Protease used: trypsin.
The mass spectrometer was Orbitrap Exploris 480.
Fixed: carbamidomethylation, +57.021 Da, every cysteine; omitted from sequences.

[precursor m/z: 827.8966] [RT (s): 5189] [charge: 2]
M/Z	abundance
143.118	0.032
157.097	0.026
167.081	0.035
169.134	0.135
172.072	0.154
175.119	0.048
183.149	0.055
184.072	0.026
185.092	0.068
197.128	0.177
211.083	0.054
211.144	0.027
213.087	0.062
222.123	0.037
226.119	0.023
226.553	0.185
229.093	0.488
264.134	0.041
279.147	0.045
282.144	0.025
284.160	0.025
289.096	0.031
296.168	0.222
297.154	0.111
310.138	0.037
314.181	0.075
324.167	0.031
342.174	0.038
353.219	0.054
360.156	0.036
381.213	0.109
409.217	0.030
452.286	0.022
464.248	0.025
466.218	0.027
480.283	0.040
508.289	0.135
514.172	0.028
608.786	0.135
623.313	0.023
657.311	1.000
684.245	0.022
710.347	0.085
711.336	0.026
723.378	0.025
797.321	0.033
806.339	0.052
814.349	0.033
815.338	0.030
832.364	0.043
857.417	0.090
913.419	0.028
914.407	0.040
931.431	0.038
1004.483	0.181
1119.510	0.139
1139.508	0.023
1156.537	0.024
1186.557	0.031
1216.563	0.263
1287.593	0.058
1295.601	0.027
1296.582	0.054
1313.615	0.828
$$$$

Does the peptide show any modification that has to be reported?
Negative.

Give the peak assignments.
- b(2), 172.07
- y(1), 175.12
- IP-28 internal, 183.15
- PD-28 internal, 185.09
- b(3)-18, 211.08
- IP internal, 211.14
- PD internal, 213.09
- b(3), 229.09
- PPD internal, 310.14
- a(4), 314.18
- b(4)-18, 324.17
- b(4), 342.17
- PDF internal, 360.16
- y(3), 409.22
- y(4), 508.29
- y(10)^2, 608.79
- y(5), 623.31
- y(11)^2, 657.31
- y(6), 710.35
- y(7), 857.42
- y(8), 1004.48
- y(9), 1119.51
- y(10), 1216.56
- y(11)-18, 1295.60
- y(11)-17, 1296.58
- y(11), 1313.62

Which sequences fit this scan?
  GNGIPPDFFSDVYAR: 99%

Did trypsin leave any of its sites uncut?
No site was missed.